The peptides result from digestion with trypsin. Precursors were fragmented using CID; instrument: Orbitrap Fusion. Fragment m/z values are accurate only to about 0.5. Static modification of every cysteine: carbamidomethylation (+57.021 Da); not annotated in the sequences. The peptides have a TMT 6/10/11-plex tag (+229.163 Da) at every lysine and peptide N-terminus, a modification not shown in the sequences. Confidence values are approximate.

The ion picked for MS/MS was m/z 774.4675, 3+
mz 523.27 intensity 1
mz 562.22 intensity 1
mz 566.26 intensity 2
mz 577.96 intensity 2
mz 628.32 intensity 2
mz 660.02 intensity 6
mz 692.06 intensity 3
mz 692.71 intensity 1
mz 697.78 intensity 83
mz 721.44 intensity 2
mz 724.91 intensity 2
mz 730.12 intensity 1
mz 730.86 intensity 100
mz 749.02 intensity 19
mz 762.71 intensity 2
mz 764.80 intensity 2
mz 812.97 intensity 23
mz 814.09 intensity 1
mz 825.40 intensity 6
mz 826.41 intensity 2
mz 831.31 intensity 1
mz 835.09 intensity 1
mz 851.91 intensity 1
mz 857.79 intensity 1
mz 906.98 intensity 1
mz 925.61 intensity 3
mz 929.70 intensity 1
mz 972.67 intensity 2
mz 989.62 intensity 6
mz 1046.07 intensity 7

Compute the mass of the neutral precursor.
From (m/z − 1.00728) × 3 we get 2320.381 Da.

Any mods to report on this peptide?
The answer is no.

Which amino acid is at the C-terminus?
Leucine or isoleucine, L/I.

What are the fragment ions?
- 825.40: y7
- 577.96: b6^2
- 749.02: b9^2 +TQI
- 812.97: b10^2 +Q
- 925.61: b12^2 +PQ
- 989.62: b13^2 +Q
- 1046.07: b14^2 +L
- 697.78: y6 or b14^3
- 826.41: y7 iso1

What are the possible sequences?
LKPEDITQIQPQQLVL, probability 0.99

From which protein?
Integrin beta-1 (ITGB1, P05556), residues 106 to 121.

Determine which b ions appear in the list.
b6, b9, b10, b12, b13 and b14.

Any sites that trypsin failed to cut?
No.